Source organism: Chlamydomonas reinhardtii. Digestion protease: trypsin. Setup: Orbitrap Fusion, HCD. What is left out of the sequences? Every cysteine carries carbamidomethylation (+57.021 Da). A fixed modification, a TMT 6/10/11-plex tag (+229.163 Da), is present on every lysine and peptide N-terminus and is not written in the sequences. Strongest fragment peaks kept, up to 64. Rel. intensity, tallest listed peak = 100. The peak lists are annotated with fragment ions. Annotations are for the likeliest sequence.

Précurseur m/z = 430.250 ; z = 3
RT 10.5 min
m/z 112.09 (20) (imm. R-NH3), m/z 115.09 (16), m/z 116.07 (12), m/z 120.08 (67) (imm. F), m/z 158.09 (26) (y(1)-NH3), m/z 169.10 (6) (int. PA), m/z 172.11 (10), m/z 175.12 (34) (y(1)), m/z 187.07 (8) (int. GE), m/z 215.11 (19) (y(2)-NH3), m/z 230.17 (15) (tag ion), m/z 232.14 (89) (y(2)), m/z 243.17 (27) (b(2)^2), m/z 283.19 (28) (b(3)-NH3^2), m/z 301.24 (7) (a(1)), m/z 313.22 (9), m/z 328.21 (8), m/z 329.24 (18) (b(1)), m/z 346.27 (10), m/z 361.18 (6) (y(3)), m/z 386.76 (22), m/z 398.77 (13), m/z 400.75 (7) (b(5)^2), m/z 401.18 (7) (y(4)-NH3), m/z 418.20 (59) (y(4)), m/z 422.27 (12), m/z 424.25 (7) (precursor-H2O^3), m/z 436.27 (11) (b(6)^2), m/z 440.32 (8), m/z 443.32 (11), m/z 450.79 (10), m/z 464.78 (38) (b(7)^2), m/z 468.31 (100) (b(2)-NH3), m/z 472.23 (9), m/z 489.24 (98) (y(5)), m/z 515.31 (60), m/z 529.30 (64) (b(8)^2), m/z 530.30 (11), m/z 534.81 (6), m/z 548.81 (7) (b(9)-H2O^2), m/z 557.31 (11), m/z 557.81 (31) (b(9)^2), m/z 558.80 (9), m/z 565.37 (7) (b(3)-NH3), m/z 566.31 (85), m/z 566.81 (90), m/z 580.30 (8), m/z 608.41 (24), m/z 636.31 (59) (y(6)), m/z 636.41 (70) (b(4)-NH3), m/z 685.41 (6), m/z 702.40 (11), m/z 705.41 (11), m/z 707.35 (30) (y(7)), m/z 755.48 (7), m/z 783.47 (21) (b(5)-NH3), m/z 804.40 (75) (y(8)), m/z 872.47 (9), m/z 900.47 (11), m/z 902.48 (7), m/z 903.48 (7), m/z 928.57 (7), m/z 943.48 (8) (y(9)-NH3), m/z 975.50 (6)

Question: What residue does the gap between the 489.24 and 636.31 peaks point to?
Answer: Observed 147.07, residue mass 147.07, matched to phenylalanine (F).

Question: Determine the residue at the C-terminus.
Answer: Arginine (R)

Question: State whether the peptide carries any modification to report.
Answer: No, none.

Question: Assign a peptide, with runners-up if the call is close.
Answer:
* VRPAFAGEGR (confidence 99%)

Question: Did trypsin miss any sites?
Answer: Missed cleavages: none.

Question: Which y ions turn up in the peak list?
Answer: y1, y2, y3, y4, y5, y6, y7 and y8.